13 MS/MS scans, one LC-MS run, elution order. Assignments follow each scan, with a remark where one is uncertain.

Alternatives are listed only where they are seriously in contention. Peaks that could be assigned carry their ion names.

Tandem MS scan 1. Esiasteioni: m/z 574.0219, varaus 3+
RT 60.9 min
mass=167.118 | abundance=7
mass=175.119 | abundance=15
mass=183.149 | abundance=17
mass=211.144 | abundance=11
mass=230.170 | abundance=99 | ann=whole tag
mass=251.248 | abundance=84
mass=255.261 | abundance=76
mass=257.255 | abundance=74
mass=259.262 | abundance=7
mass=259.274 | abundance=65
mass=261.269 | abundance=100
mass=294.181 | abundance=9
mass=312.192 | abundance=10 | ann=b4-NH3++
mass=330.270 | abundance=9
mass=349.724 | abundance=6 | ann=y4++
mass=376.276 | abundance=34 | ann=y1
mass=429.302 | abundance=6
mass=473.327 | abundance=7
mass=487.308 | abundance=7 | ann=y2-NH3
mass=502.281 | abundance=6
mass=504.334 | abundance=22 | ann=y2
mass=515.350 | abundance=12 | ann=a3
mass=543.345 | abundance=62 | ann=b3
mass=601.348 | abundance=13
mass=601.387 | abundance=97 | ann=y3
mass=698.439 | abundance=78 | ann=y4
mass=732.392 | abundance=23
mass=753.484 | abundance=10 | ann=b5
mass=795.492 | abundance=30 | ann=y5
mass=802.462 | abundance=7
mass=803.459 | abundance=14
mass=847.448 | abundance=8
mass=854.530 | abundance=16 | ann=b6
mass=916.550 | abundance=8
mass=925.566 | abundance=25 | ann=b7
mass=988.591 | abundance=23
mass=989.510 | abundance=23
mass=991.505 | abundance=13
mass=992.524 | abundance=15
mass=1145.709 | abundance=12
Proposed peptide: NAK(+229.16)PLTAPPPQK(+229.16)
Probability correct: 99%
Chemical formula: C73[13C]8H136N18[15N]2O20
Bonds covered: 8 of 11

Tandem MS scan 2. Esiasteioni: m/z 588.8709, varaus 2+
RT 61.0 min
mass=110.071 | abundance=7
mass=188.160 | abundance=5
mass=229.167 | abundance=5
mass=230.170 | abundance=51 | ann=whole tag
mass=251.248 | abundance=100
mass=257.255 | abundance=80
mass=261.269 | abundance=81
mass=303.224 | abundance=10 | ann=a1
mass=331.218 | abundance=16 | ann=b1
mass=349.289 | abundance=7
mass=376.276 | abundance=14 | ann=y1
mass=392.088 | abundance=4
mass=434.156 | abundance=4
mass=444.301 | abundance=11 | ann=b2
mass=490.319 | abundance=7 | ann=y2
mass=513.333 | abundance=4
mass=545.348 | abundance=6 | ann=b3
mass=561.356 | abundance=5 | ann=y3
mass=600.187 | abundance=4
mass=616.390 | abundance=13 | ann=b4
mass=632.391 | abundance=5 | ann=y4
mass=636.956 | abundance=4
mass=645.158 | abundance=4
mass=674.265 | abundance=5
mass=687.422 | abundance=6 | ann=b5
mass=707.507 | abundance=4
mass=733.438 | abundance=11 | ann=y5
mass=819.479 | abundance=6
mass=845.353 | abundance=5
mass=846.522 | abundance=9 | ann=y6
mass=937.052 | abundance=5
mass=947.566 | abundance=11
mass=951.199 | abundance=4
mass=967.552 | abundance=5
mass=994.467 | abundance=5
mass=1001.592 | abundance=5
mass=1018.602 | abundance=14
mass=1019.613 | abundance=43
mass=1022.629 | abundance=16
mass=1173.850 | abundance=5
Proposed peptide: (+229.16)-TITAANK(+229.16)
Probability correct: 99%
Chemical formula: C46[13C]8H95N11[15N]2O15
Bonds covered: 6 of 6
Peptide ends: one end was not made by the enzyme

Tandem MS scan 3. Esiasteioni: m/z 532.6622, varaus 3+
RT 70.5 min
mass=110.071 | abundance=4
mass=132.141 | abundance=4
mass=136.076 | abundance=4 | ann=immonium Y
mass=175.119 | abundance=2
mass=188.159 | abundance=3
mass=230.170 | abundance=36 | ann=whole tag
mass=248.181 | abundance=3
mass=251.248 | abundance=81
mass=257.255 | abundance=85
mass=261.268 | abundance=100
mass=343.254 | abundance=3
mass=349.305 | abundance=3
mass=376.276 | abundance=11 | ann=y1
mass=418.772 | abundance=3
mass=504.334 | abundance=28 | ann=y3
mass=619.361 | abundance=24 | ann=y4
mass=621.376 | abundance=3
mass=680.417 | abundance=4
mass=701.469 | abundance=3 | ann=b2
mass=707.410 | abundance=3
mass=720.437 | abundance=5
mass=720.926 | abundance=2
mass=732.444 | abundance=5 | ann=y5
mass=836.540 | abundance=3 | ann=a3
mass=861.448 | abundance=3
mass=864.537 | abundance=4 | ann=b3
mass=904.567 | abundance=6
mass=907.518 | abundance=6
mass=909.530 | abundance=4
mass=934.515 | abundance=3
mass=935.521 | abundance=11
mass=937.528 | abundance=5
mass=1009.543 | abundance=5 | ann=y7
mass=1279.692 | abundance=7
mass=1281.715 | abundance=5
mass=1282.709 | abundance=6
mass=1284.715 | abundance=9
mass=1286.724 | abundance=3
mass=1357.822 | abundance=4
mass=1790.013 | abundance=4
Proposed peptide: (+229.16)-K(+229.16)NYIN(+0.98)GAK(+229.16)
Probability correct: 99%
Chemical formula: C64[13C]12H125N14[15N]3O19
Bonds covered: 6 of 7

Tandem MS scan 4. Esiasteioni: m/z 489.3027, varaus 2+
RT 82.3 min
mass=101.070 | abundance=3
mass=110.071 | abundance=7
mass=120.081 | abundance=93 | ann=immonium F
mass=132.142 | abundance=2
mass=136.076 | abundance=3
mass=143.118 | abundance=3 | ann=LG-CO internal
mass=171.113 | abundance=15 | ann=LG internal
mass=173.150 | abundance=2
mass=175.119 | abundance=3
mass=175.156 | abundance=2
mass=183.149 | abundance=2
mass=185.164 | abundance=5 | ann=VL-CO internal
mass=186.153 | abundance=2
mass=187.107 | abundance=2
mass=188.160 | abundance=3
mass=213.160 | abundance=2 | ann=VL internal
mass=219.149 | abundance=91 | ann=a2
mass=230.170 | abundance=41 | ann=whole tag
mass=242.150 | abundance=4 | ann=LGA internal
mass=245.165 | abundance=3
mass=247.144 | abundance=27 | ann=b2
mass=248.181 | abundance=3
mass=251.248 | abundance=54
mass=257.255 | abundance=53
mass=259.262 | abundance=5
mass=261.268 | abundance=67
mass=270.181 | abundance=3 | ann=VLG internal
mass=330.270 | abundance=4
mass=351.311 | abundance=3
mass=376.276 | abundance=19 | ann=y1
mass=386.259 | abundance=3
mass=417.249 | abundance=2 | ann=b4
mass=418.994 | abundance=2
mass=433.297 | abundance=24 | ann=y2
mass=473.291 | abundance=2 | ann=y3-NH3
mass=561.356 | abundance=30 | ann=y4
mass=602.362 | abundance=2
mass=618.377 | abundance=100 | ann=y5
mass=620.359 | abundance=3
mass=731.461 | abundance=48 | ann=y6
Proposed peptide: FVLGAGGK(+229.16)
Probability correct: 98%
Chemical formula: C43[13C]4H77N10[15N]O11
Bonds covered: 5 of 7

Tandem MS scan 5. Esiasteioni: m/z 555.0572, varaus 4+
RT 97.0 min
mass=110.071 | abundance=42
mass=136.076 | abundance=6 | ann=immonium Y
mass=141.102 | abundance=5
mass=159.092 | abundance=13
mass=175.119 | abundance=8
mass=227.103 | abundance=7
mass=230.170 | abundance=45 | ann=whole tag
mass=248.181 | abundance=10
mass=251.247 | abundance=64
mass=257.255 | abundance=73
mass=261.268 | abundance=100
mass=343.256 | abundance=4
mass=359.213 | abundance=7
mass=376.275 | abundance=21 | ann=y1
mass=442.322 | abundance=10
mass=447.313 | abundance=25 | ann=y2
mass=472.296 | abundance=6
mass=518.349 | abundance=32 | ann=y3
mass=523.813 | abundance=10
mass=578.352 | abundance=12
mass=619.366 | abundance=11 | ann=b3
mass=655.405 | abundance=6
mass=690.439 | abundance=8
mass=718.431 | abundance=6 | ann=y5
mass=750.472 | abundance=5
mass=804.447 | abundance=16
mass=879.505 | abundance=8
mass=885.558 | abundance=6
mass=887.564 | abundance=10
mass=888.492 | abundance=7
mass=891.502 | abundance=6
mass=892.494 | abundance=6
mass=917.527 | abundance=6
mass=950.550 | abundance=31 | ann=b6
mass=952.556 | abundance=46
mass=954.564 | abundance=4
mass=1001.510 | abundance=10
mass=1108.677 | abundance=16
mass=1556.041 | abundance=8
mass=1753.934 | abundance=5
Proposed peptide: K(+229.16)FNALFQSGNYAEAAK(+229.16)
Probability correct: 80%
Alternative assignments: (+229.16)-KFNALFQSGNYAEAAK(+229.16) 10%

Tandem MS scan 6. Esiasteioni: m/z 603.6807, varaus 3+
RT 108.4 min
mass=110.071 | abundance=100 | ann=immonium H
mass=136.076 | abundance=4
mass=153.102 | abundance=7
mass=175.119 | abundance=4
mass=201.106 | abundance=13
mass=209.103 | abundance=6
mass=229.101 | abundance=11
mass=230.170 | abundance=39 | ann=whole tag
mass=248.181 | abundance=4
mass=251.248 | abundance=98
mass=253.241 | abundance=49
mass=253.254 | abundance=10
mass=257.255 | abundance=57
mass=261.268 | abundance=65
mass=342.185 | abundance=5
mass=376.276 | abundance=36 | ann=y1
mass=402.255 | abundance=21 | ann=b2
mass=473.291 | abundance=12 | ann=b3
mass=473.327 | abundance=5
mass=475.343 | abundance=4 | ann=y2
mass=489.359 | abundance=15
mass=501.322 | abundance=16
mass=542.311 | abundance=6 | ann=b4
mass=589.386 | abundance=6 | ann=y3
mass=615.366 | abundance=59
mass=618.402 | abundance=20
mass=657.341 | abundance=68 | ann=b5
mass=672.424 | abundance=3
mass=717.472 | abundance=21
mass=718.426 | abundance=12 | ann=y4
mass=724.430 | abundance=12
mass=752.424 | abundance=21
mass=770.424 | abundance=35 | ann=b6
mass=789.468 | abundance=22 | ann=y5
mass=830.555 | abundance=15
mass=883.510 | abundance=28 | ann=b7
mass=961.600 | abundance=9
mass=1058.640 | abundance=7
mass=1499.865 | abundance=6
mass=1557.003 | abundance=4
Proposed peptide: (+229.16)-ATAS(-18.01)DLLHAENVK(+229.16)
Probability correct: 85%
Alternative assignments: (+229.16)-ATASD(-18.01)LLHAENVK(+229.16) 5%
Chemical formula: C74[13C]8H135N19[15N]2O24
Bonds covered: 11 of 12

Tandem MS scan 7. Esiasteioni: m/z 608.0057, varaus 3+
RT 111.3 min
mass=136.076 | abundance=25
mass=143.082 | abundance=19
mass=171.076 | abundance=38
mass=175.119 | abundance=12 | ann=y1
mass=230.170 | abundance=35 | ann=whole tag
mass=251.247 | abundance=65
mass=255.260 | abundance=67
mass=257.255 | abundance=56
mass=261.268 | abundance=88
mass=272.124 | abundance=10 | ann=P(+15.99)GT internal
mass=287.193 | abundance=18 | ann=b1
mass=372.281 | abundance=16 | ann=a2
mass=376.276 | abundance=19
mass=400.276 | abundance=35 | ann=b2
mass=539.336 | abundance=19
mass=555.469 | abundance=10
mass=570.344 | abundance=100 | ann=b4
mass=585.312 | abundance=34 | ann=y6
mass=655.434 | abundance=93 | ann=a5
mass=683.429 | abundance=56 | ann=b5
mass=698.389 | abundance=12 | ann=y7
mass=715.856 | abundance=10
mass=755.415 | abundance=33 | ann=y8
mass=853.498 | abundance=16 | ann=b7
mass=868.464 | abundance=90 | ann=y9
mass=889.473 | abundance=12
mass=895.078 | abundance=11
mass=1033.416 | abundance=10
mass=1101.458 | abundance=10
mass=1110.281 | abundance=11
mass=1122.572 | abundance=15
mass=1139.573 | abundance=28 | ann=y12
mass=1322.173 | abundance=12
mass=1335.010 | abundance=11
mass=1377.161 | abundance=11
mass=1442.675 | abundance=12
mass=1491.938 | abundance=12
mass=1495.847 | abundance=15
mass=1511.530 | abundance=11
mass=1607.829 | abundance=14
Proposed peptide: (+229.16)-GLP(+15.99)GIP(+15.99)GTP(+15.99)GIGAQGPR
Probability correct: 75%

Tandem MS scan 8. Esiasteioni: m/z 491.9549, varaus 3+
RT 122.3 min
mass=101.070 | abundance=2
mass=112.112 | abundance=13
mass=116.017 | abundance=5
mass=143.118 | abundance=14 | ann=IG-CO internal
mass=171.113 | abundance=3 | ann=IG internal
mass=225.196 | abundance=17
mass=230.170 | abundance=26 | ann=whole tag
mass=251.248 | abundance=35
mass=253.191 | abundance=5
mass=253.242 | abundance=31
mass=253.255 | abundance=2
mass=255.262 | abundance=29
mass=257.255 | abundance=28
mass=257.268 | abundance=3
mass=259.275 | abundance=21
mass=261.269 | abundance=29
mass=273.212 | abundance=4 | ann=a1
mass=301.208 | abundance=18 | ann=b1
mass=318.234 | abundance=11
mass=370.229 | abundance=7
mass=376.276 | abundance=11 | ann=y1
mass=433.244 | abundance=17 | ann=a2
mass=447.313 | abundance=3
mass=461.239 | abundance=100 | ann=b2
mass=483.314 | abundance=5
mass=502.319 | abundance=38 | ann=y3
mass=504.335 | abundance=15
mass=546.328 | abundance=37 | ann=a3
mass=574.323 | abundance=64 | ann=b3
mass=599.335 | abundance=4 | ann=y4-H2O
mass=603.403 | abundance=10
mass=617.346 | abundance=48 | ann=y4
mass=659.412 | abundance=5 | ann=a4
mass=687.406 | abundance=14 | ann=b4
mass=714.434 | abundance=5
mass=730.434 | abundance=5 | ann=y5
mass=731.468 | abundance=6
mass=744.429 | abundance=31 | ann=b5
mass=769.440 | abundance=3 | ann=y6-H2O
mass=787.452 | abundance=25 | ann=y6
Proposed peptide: (+229.16)-AC(+57.02)IIGLDGS(-18.01)K(+229.16)
Probability correct: 90%
Chemical formula: C59[13C]8H114N14[15N]2O18S
Bonds covered: 8 of 9

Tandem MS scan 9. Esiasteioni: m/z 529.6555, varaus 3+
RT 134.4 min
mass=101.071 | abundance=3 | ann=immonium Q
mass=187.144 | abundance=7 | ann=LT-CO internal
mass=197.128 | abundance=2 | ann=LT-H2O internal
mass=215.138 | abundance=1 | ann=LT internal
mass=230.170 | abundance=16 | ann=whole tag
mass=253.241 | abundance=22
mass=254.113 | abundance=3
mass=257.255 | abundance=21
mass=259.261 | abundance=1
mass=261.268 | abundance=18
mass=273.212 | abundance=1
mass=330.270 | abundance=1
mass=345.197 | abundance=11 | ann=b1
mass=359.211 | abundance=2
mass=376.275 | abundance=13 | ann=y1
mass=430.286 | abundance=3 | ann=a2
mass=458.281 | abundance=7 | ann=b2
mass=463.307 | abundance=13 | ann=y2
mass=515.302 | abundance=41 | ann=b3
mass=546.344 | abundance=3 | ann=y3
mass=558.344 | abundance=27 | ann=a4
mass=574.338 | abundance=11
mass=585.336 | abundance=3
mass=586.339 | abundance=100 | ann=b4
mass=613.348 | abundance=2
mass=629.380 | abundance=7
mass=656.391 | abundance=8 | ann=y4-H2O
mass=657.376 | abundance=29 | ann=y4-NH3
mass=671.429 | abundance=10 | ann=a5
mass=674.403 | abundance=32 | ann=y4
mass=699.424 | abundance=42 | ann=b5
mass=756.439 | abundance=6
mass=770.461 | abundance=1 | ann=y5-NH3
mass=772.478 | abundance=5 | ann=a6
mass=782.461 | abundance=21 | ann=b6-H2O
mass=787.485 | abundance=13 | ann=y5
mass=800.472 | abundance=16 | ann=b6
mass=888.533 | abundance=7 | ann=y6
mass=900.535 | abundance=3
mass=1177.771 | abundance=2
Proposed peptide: (+229.16)-DLGALTLQT(-18.01)SK(+229.16)
Probability correct: 85%
Chemical formula: C65[13C]8H125N15[15N]2O21
Bonds covered: 10 of 10

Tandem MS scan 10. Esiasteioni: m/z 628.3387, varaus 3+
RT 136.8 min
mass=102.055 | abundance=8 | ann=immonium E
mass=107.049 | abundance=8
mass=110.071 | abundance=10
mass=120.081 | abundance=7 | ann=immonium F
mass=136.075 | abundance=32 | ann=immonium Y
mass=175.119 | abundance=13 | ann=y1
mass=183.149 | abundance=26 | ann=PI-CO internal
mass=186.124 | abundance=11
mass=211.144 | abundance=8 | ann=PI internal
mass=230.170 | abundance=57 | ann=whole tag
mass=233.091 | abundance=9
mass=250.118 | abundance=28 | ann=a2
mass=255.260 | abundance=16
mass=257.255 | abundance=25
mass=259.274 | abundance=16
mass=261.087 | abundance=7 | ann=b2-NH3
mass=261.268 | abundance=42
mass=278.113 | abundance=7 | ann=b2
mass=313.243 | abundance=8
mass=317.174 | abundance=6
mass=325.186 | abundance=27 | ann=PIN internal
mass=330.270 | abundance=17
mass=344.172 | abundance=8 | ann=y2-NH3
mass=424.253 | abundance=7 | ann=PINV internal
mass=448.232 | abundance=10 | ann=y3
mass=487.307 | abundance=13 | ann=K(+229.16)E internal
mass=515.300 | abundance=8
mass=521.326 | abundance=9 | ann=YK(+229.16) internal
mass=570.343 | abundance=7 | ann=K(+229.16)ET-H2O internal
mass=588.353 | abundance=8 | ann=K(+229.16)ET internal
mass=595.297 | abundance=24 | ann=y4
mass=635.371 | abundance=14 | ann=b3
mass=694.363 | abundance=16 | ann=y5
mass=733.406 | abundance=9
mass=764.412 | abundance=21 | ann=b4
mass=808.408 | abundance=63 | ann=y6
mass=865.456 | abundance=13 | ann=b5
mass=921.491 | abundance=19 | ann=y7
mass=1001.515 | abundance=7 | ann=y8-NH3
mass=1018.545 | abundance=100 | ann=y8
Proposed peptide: NYK(+229.16)ETPINVFSWR
Probability correct: 99%
Chemical formula: C85[13C]4H132N21[15N]O23
Bonds covered: 10 of 12

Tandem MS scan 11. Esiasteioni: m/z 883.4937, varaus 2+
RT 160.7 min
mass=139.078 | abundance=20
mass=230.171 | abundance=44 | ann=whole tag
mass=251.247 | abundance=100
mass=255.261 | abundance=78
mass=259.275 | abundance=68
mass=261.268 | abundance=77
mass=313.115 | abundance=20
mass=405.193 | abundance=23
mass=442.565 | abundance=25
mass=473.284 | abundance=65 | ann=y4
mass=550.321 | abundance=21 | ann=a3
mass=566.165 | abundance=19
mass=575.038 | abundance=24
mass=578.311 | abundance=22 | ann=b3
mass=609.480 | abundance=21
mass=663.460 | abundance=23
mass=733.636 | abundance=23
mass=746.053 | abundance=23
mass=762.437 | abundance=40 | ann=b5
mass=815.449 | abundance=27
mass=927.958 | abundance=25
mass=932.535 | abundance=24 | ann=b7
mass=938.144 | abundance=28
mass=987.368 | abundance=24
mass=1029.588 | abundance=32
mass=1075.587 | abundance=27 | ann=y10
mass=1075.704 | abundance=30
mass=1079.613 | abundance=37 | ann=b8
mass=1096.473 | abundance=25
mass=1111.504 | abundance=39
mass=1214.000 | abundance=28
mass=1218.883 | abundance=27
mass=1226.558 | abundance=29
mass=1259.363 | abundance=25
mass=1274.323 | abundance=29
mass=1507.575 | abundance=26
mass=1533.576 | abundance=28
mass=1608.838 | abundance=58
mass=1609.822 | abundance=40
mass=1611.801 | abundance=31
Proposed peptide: (+229.16)-GQYIAIGFVN(+0.98)GQLR
Probability correct: 45%

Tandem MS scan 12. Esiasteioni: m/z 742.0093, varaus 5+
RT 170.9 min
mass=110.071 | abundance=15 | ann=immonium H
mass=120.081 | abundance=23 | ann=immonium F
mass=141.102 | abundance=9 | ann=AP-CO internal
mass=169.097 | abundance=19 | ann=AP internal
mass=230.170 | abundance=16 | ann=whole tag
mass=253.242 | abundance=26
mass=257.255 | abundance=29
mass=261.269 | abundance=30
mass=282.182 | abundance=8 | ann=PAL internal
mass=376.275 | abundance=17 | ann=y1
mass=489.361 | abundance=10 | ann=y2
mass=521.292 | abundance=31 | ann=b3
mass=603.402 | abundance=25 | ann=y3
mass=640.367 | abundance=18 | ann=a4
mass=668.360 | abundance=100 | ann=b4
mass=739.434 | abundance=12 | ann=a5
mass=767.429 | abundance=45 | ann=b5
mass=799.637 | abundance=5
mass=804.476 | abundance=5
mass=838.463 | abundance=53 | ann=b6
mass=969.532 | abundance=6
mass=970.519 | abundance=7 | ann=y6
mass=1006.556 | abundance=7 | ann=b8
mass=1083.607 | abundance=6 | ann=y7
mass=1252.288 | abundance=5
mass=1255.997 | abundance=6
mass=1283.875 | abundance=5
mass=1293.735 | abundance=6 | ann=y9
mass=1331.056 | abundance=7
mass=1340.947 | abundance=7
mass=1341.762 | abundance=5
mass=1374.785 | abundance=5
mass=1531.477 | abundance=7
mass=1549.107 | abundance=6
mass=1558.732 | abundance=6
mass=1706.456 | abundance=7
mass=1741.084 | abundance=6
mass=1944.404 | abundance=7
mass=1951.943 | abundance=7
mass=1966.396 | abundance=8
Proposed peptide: (+229.16)-GFSFVAPALLDDNHEVK(+229.16)NPLLDN(+0.98)HNLK(+229.16)
Probability correct: 75%

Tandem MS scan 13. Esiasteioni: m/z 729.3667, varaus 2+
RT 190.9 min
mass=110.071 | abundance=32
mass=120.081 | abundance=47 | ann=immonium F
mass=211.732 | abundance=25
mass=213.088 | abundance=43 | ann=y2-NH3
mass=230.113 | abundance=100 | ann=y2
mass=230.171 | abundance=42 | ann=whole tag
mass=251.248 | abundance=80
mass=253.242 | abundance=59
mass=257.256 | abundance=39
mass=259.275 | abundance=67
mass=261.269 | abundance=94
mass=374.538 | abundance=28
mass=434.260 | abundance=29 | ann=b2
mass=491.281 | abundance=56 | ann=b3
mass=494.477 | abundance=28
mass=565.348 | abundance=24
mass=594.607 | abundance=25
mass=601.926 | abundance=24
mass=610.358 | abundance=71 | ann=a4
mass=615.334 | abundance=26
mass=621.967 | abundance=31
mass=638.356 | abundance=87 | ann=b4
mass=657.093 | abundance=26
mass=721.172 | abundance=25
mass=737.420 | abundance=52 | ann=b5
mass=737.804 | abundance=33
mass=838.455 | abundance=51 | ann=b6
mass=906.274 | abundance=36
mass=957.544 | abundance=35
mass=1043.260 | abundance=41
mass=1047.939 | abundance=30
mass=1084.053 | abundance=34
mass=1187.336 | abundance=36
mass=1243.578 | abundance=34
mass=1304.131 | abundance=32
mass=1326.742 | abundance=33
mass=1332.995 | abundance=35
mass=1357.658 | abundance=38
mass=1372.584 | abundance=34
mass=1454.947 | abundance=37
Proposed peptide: (+229.16)-GFGFVTFQDPN
Probability correct: 99%
Chemical formula: C66[13C]4H97N14[15N]O19
Bonds covered: 6 of 10
Peptide ends: one end was not made by the enzyme

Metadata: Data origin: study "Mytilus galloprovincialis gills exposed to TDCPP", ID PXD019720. This sample is of Mytilus galloprovincialis origin. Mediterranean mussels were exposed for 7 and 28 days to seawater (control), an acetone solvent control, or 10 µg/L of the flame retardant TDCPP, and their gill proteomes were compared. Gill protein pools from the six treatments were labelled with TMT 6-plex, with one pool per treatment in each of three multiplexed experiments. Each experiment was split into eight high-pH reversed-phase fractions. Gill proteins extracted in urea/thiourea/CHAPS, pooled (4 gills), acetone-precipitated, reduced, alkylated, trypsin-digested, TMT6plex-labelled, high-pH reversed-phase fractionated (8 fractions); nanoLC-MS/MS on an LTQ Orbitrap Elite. Sample details: run type: fraction series; material: gills; mixed conditions: control, solvent control (acetone) and TDCPP 10 µg/L at 7 and 28 days; extract: high pH reversed-phase peptide fraction; fraction: fraction 6. The sample was digested using trypsin. Data were collected on LTQ Orbitrap Elite.